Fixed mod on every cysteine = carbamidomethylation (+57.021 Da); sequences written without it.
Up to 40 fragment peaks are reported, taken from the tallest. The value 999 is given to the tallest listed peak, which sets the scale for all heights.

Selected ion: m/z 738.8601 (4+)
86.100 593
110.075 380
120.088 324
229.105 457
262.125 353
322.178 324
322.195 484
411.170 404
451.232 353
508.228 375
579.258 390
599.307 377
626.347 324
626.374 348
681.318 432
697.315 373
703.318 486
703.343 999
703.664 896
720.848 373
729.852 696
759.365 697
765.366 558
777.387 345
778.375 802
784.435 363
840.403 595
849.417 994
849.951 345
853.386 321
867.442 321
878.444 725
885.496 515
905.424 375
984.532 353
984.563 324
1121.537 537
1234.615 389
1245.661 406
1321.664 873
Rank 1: RLLGADSATVFNIQEPEEETANQEYK (60%); else anything else (40%)
Peak assignments:
b6 626.374
y5 681.318
b8 784.435
b9 885.496
b10 984.532
b12 1245.661

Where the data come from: The sample material stems from Homo sapiens. Human dermal fibroblast proteome digested, analysed without prefractionation on a two-meter-long monolithic silica C18 capillary column coupled to a TripleTOF 5600; searched with ProteinPilot, X!Tandem and Comet at 1% FDR. The proteins had been digested by trypsin. Tandem mass spectra were obtained on TripleTOF 5600.